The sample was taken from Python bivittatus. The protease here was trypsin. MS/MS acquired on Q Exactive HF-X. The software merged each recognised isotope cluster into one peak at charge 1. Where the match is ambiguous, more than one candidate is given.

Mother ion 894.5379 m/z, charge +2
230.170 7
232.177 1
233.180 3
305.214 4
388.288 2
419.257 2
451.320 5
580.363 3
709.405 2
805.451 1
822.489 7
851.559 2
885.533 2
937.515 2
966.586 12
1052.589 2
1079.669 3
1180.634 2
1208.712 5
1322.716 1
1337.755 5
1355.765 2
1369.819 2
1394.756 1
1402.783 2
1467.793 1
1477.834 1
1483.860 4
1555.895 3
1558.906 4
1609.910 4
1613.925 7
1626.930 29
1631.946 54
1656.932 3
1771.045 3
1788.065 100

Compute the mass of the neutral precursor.
Neutral mass = 2 × (m/z − 1.00728) = 1787.061 Da.

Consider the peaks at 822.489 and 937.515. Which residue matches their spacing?
The match is aspartate (D): gap 115.026, residue mass 115.027.

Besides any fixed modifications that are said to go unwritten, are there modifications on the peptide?
Reportable modification: yes; a TMTpro tag on the N-terminus, a TMTpro tag on K2 and a TMTpro tag on K7.

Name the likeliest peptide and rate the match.
[+304.2071]-NK[+304.2071]DLEEK[+304.2071], 99%

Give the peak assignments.
451.320 y1
580.363 y2
709.405 y3
822.489 y4
937.515 y5
1369.819 y6
419.257 b1
851.559 b2
966.586 b3
1079.669 b4
1208.712 b5
1337.755 b6
885.533 prec-H2O 2+
1788.065 prec
305.214 whole tag

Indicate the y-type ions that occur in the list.
y1, y2, y3, y4, y5 and y6.

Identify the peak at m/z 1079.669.
Assignment for m/z 1079.669: b4, i.e. the first 4 residues (NKDL), charge 1+.

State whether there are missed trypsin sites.
The missed-cleavage count is 1, with no cut after K2.